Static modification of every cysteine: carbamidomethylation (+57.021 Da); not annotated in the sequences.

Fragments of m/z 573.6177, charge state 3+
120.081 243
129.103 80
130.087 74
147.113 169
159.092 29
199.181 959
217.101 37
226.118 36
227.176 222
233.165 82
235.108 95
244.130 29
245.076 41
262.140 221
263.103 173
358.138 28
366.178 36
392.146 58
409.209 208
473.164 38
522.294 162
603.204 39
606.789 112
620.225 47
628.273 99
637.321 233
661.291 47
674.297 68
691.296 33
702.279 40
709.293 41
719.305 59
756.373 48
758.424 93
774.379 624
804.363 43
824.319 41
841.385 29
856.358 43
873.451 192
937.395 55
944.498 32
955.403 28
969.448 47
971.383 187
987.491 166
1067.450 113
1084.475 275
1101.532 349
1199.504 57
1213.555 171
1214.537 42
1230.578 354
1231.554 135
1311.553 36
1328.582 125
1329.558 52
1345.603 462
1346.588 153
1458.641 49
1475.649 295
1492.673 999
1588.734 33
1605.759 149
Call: IIFDENNVHDIFDK
Estimated probability: 65%
Alternatives: LIFDENNVHDIFDK, 35%
These differ only by I and L, which have the same mass.
Precursor neutral mass: 1717.831 Da
Labelled peaks, taking the likeliest candidate:
m/z 120.081: imm. F
m/z 129.103: y1-H2O
m/z 130.087: y1-NH3
m/z 147.113: y1
m/z 199.181: a2
m/z 227.176: b2
m/z 235.108: internal FD-CO
m/z 244.130: y2-H2O
m/z 245.076: internal DE
m/z 262.140: y2
m/z 263.103: internal FD
m/z 358.138: internal ENN
m/z 366.178: internal HDI
m/z 392.146: internal FDE
m/z 409.209: y3
m/z 473.164: internal DENN
m/z 522.294: y4
m/z 606.789: y10-H2O++
m/z 637.321: y5
m/z 756.373: y6-H2O
m/z 774.379: y6
m/z 873.451: y7
m/z 987.491: y8
m/z 1101.532: y9
m/z 1213.555: y10-NH3
m/z 1230.578: y10
m/z 1328.582: y11-NH3
m/z 1345.603: y11
m/z 1475.649: y12-NH3
m/z 1492.673: y12
m/z 1588.734: y13-NH3
m/z 1605.759: y13

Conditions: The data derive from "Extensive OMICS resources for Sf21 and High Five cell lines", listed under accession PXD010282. Species in the dataset: Spodoptera frugiperda and Trichoplusia ni. Conditions of this sample: strain: High Five; material: cells; extract: tryptic peptides, high pH reversed-phase prefractionated; method: MaxQuant Andromeda peak list, HCD FTMS. Proteolytic enzyme: trypsin. The peak lists were processed by MaxQuant, which moves fragments of known charge to their 1+ m/z.